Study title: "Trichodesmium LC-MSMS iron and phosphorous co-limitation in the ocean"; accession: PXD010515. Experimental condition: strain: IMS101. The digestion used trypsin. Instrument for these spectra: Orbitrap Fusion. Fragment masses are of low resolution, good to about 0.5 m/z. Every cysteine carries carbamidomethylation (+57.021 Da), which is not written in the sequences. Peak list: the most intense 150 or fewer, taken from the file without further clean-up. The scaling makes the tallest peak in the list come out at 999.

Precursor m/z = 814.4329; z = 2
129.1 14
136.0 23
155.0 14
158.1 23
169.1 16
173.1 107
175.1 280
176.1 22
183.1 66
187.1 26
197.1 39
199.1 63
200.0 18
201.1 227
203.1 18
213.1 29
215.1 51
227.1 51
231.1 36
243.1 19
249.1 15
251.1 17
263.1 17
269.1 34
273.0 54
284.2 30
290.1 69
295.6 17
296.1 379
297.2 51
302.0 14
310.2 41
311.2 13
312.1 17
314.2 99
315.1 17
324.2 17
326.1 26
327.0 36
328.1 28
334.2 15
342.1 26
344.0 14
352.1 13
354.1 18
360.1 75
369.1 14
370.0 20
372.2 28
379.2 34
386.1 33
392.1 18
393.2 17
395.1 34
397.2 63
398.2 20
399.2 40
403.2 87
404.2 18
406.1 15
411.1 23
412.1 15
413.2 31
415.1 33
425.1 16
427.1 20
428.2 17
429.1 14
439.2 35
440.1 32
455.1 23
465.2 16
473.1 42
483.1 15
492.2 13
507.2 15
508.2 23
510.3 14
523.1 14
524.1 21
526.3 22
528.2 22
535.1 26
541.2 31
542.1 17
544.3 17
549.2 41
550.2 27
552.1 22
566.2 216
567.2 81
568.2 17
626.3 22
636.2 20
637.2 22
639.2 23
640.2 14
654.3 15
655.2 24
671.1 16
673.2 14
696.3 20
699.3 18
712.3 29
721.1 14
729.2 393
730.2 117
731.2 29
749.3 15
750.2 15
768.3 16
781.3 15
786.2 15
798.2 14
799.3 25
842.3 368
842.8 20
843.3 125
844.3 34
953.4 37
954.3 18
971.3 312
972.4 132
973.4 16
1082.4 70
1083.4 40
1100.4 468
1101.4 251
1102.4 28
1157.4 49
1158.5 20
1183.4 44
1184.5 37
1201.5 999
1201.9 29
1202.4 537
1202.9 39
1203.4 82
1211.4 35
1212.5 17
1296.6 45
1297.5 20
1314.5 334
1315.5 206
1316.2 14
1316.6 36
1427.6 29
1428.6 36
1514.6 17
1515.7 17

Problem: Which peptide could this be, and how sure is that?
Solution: LSLLTEELYYLDR - 0.99

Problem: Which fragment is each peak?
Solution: 136.0 imm. Y, 158.1 y1-NH3, 173.1 a2, 175.1 y1, 183.1 b2-H2O, 201.1 b2, 273.0 y2-NH3, 290.1 y2, 296.1 b3-H2O, 314.2 b3, 386.1 y3-NH3, 399.2 a4, 403.2 y3, 404.2 y3+i, 528.2 b5, 549.2 y4-NH3, 566.2 y4, 567.2 y4+i, 639.2 b6-H2O, 712.3 y5-NH3, 729.2 y5, 730.2 y5+i, 842.3 y6, 953.4 y7-H2O, 971.3 y7, 972.4 y7+i, 1082.4 y8-H2O, 1100.4 y8, 1101.4 y8+i, 1183.4 y9-H2O, 1201.5 y9, 1296.6 y10-H2O, 1314.5 y10, 1315.5 y10+i, 1427.6 y11

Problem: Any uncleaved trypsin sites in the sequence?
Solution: No, none.